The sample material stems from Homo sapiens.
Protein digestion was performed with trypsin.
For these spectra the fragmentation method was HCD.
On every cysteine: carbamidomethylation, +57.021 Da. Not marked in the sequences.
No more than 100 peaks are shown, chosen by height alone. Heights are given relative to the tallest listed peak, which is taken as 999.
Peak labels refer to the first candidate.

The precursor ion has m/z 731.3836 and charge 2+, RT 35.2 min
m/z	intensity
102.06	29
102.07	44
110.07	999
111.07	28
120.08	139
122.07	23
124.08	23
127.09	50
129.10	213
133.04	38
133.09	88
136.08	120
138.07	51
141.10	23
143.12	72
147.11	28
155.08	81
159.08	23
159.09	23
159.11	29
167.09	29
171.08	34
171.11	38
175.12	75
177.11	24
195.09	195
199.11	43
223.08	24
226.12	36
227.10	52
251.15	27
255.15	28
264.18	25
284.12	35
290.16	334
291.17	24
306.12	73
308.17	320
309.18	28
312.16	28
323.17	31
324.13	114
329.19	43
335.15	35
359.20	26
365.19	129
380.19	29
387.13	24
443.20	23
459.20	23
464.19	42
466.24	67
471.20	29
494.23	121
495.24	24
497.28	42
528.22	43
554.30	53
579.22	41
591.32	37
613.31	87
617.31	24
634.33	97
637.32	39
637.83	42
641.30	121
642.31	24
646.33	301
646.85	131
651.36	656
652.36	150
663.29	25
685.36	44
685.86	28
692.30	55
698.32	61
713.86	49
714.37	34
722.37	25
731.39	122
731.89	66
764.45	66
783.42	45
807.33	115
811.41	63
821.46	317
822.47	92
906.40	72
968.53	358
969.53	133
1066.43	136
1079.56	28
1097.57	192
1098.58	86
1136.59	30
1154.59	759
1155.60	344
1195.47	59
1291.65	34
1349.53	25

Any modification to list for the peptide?
No modification to report.

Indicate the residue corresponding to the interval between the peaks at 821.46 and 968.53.
They sit 147.07 apart, and that matches phenylalanine (F) (residue mass 147.07).

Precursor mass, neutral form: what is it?
M = (m/z − 1.00728) × 2 = 1460.753 Da.

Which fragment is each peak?
E immonium = 102.06 | H immonium = 110.07 | H immonium iso1 = 111.07 | F immonium = 120.08 | int. PG-CO = 127.09 | a2 = 143.12 | int. PG = 155.08 | int. HG-CO = 167.09 | b2 = 171.11 | y1 = 175.12 | int. HG = 195.09 | int. GPA = 226.12 | int. LH = 251.15 | y2-NH3 = 255.15 | b3-H2O = 290.16 | int. HGE-H2O = 306.12 | b3 = 308.17 | b3 iso1 = 309.18 | y3-NH3 = 312.16 | int. PGPA = 323.17 | int. HGE = 324.13 | y3 = 329.19 | b4 = 365.19 | int. PGPAG = 380.19 | a5 = 466.24 | int. HGEF = 471.20 | b5 = 494.23 | y5 = 497.28 | y6 = 554.30 | a6 = 613.31 | y7-NH3 = 634.33 | y13-H2O^2 = 637.32 | b6 = 641.30 | b6 iso1 = 642.31 | y13^2 = 646.33 | y7 = 651.36 | y7 iso1 = 652.36 | b7 = 698.32 | prec-H2O^2 = 722.37 | prec^2 = 731.39 | prec^2 iso1 = 731.89 | y8 = 764.45 | a8 = 783.42 | b8 = 811.41 | y9 = 821.46 | y9 iso1 = 822.47 | y10 = 968.53 | y10 iso1 = 969.53 | y11-H2O = 1079.56 | y11 = 1097.57 | y11 iso1 = 1098.58 | y12-H2O = 1136.59 | y12 = 1154.59 | y12 iso1 = 1155.60 | y13 = 1291.65

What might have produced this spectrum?
* GLHGEFGLPGPAGPR (prob. 99%)

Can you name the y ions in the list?
y1, y3, y5, y6, y7, y8, y9, y10, y11, y12 and y13.

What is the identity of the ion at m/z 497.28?
The peak at m/z 497.28 belongs to y5, i.e. the last 5 residues (PAGPR), charge 1+.